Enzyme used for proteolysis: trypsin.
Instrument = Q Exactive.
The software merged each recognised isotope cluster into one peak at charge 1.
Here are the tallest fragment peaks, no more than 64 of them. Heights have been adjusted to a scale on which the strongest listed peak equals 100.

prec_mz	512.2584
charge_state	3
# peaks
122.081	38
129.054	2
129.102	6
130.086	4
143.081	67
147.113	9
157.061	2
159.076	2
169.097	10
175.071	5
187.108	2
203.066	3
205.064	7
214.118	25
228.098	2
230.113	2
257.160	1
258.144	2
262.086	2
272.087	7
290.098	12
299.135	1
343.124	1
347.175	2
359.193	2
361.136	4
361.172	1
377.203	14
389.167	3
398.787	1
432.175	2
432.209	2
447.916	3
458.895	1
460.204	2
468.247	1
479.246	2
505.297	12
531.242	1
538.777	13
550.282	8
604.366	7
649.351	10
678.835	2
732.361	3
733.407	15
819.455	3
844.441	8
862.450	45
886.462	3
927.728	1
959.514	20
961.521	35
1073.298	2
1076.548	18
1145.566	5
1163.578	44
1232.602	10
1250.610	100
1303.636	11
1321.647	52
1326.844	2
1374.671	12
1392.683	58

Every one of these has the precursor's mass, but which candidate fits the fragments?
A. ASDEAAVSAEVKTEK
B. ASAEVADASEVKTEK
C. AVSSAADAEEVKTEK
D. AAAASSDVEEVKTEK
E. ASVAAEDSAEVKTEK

Answer: D

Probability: 0.99
Explained peaks: 129.102 is y1-H2O, 130.086 is y1-NH3, 143.081 is b2, 147.113 is y1, 157.061 is internal-SS-H2O, 159.076 is internal-AS, 175.071 is internal-SS, 203.066 is internal-SD, 214.118 is b3, 230.113 is internal-AAS, 258.144 is y2-H2O, 272.087 is internal-SSD-H2O, 290.098 is internal-SSD, 359.193 is y3-H2O, 361.136 is internal-ASSD, 377.203 is y3, 389.167 is internal-SSDV, 505.297 is y4, 538.777 is y9++, 604.366 is y5, 732.361 is y14++, 733.407 is y6, 844.441 is y7-H2O, 862.450 is y7, 961.521 is y8, 1076.548 is y9, 1145.566 is y10-H2O, 1163.578 is y10, 1232.602 is y11-H2O, 1250.610 is y11, 1303.636 is y12-H2O, 1321.647 is y12, 1374.671 is y13-H2O, 1392.683 is y13